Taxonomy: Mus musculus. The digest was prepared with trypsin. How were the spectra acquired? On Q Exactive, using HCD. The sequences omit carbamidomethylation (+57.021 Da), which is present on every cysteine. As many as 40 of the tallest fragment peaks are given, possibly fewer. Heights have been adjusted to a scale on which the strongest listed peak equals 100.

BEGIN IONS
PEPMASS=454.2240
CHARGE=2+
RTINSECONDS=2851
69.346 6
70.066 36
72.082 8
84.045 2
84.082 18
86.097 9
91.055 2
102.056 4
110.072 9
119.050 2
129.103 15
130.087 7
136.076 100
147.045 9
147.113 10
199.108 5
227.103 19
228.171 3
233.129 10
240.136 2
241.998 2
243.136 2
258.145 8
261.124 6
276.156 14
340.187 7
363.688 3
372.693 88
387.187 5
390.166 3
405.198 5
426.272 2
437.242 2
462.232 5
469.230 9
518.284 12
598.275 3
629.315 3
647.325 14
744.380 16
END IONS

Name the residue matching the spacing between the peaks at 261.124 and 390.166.
The difference is 129.042, which corresponds to glutamate (E), residue mass 129.043.

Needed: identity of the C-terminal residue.
Lysine, symbol K.

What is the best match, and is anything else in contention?
#1 YPEIEEK 0.99

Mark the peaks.
y1 +K 147.113
y2 +E 276.156
y3 +E 405.198
y4 +I 518.284
y5 +E 647.325
y6 +P 744.380
y6(2+) 372.693
b2 +YP 261.124
b3 +E 390.166
y1-H2O 129.103
y1-NH3 130.087
y2-H2O 258.145
y3-H2O 387.187
y5-H2O 629.315
y6-H2O(2+) 363.688
a2 233.129
int. PE-CO 199.108
int. PE 227.103
int. EI 243.136
int. PEI 340.187
int. PEIE 469.230
int. PEIEE 598.275
imm P 70.066
imm E-H2O 84.045
imm K-NH3 84.082
imm L/I 86.097
imm E 102.056
imm Y 136.076

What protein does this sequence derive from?
Cytochrome P450 2E1 (Cyp2e1, Q05421), residues 318 to 324.

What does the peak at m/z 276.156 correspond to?
The identity of the m/z 276.156 peak is y2: the last 2 residues (EK), charge 1+.

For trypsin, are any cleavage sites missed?
None.

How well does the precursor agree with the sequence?
The calculated value is m/z 454.2240, and the resulting error is 0.0 ppm.